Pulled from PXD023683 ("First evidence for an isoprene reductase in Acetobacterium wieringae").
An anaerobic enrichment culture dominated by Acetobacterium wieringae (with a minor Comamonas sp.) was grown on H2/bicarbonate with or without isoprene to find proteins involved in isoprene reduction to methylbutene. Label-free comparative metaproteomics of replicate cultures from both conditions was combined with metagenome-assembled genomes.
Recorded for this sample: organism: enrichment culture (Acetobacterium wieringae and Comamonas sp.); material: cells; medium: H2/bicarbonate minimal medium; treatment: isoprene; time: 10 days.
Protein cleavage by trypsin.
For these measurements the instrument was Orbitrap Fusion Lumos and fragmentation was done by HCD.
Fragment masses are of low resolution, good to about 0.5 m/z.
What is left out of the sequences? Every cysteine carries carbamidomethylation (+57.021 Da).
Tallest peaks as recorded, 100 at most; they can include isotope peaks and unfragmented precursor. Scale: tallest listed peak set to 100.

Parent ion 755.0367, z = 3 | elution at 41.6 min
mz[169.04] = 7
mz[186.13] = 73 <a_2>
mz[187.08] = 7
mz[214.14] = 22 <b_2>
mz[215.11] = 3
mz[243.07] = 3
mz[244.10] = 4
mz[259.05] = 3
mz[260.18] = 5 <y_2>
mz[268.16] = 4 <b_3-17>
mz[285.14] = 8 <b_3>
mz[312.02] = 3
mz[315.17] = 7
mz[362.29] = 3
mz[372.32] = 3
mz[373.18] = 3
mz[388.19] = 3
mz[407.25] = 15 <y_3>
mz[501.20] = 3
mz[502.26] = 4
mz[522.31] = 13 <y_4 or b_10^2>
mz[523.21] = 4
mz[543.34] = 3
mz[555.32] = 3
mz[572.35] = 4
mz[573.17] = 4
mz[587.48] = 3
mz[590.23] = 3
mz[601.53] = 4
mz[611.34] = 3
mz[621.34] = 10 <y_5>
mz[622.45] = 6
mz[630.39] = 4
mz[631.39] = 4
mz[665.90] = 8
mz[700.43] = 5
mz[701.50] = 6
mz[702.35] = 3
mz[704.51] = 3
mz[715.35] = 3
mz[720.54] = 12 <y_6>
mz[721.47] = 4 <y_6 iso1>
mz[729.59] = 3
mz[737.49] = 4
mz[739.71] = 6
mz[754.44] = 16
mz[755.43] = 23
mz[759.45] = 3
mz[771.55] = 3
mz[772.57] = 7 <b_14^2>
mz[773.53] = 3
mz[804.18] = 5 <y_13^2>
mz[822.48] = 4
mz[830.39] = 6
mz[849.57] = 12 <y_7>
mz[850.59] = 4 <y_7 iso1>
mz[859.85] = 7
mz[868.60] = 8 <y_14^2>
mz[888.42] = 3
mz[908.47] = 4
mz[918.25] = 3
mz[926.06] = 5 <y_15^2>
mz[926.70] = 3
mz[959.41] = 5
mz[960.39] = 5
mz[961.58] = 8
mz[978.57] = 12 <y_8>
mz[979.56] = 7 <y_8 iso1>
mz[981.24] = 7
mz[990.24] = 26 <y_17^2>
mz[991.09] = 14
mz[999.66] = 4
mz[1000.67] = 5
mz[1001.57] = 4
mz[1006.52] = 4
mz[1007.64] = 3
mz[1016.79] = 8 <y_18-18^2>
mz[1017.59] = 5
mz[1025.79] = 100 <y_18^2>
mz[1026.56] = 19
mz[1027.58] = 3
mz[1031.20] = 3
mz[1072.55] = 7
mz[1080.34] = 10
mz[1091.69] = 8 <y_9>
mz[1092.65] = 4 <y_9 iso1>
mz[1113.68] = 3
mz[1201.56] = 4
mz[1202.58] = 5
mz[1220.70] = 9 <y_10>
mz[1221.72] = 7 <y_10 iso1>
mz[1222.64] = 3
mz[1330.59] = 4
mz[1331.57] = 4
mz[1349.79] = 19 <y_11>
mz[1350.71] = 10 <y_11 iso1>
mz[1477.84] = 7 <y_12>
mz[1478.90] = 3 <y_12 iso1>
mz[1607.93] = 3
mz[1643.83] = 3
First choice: NVAGADEEKEELEEVVDFLK
Reliability: 99%
Formula: C98H155N23O38 | Calculated mass: 2262.0903 Da | Backbone bonds with an ion: 15 of 19 | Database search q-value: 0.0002 | Precursor neutral mass: 2262.088 Da | Stretches of unproven order: N1-V2, G4-A5, V16-D17, L19-K20